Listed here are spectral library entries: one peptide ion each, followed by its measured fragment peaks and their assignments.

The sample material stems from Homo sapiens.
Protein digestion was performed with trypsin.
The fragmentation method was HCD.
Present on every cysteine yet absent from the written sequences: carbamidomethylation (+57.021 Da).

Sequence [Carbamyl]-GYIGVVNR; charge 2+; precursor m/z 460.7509
MZ:101.035, i:570, ion:b1
MZ:101.071, i:667
MZ:102.055, i:557
MZ:120.081, i:4445
MZ:129.103, i:970, ion:GV-CO internal
MZ:130.050, i:1803
MZ:130.065, i:292
MZ:133.101, i:281
MZ:134.098, i:345
MZ:136.076, i:9994, ion:immonium Y
MZ:137.116, i:1047
MZ:143.118, i:614, ion:IG-CO internal
MZ:146.060, i:278
MZ:147.076, i:4148
MZ:147.113, i:578
MZ:152.071, i:279
MZ:155.127, i:809
MZ:157.097, i:285, ion:GV internal
MZ:171.113, i:680, ion:IG internal
MZ:173.071, i:792
MZ:175.087, i:291
MZ:175.119, i:1505, ion:y1
MZ:181.106, i:893
MZ:185.128, i:1844
MZ:187.144, i:486
MZ:191.118, i:304
MZ:193.097, i:610
MZ:201.123, i:538
MZ:207.113, i:285
MZ:215.139, i:724
MZ:216.098, i:330
MZ:228.135, i:551
MZ:229.118, i:647
MZ:236.103, i:559, ion:a2
MZ:242.150, i:742
MZ:243.135, i:490
MZ:246.145, i:533
MZ:249.160, i:306
MZ:260.160, i:812
MZ:264.098, i:5786, ion:b2
MZ:272.172, i:550
MZ:296.133, i:1036
MZ:329.125, i:644
MZ:329.205, i:322, ion:y6^2+
MZ:333.156, i:926
MZ:349.120, i:685
MZ:349.188, i:561, ion:a3
MZ:359.204, i:587
MZ:377.182, i:1001, ion:b3
MZ:388.231, i:1534, ion:y3
MZ:397.220, i:809
MZ:417.246, i:270
MZ:429.185, i:326
MZ:434.204, i:827, ion:b4
MZ:437.667, i:314
MZ:439.190, i:309
MZ:452.178, i:296
MZ:468.224, i:757
MZ:487.298, i:1206, ion:y4
MZ:496.218, i:337
MZ:529.307, i:284
MZ:544.321, i:9999, ion:y5
MZ:657.405, i:3056, ion:y6
MZ:898.391, i:659
How sure: 99%

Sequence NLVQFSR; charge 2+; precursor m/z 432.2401
MZ:120.081, i:359, ion:immonium F
MZ:138.091, i:238
MZ:141.102, i:361
MZ:155.118, i:881
MZ:158.092, i:202, ion:y1-NH3
MZ:166.965, i:858
MZ:175.119, i:703, ion:y1
MZ:183.113, i:1405
MZ:185.165, i:317
MZ:200.139, i:6669, ion:a2
MZ:208.953, i:483
MZ:210.950, i:600
MZ:211.108, i:248, ion:b2-NH3
MZ:228.134, i:2262, ion:b2
MZ:245.125, i:238, ion:y2-NH3
MZ:262.151, i:452, ion:y2
MZ:268.166, i:385
MZ:284.008, i:119
MZ:289.990, i:258
MZ:293.148, i:128
MZ:309.191, i:274, ion:b3-H2O
MZ:310.176, i:221, ion:b3-NH3
MZ:312.941, i:308
MZ:327.202, i:900, ion:b3
MZ:330.951, i:640
MZ:340.947, i:338
MZ:350.952, i:437
MZ:351.145, i:189
MZ:357.007, i:251
MZ:361.025, i:433
MZ:362.030, i:459
MZ:368.962, i:313
MZ:369.158, i:1184
MZ:370.997, i:101
MZ:372.964, i:122
MZ:375.019, i:3393
MZ:387.168, i:242
MZ:392.193, i:511, ion:y3-NH3
MZ:403.025, i:1260
MZ:409.218, i:1500, ion:y3
MZ:413.068, i:114
MZ:413.948, i:280
MZ:414.030, i:577
MZ:502.239, i:120
MZ:519.267, i:939, ion:y4-H2O
MZ:520.251, i:917, ion:y4-NH3
MZ:537.277, i:5224, ion:y4
MZ:619.319, i:121, ion:y5-NH3
MZ:636.345, i:9999, ion:y5
MZ:749.427, i:273, ion:y6
MZ:759.412, i:3296
How sure: 99%